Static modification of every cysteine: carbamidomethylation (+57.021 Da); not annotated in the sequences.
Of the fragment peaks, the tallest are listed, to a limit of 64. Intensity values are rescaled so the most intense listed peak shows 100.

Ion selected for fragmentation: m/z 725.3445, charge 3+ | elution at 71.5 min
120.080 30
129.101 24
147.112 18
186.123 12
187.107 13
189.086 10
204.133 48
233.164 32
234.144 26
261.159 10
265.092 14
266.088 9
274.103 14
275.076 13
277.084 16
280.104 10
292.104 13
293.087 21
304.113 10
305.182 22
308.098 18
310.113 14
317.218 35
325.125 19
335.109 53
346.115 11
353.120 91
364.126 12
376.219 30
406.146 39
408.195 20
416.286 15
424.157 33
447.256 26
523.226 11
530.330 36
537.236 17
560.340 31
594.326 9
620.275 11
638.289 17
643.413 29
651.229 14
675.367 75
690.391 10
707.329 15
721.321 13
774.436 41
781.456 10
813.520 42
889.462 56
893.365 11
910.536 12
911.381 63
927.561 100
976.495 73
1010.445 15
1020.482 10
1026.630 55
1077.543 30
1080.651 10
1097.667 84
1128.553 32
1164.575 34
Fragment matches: 147.112: y1 +K, 234.144: y2 +S, 305.182: y3 +A, 376.219: y4 +A, 447.256: y5 +A, 560.340: y6 +L, 675.367: y7 +D, 774.436: y8 +V, 889.462: y9 +D, 976.495: y10 +S, 1077.543: y11 +T, 1164.575: y12 +S, 261.159: b2 +FL, 408.195: b3 +M[Oxidation], 537.236: b4 +E, 638.289: b5 +T, 911.381: b8 +TGD, 1010.445: b9 +V, 129.101: y1-H2O, 620.275: b5-H2O, 721.321: b6-H2O, 893.365: b8-H2O, 233.164: a2, 187.107: VS internal, 189.086: ST internal, 274.103: TGD internal, 277.084: M[Oxidation]E internal, 304.113: TSD internal, 120.080: F immonium
Suggested sequence: FLM[Oxidation]ETTGDVSTSDVDLAAASK
Estimated confidence: confident
Close rivals: none in contention
Error: +0.9 ppm | Matched intensity: 45% | Bond coverage: 17 of 20 | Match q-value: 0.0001 | Protein's organism: Pisum sativum | Order not fixed by the main ion series: F1-L2, T6-D8

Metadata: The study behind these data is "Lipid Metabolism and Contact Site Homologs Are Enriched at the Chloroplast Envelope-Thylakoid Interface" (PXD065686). Sample source (organism): Lathyrus oleraceus. Sample conditions: material: chloroplast membrane fraction; extract: sucrose gradient membrane fraction, in-gel tryptic digest. The proteins were cleaved with trypsin. Data acquired on Orbitrap Eclipse.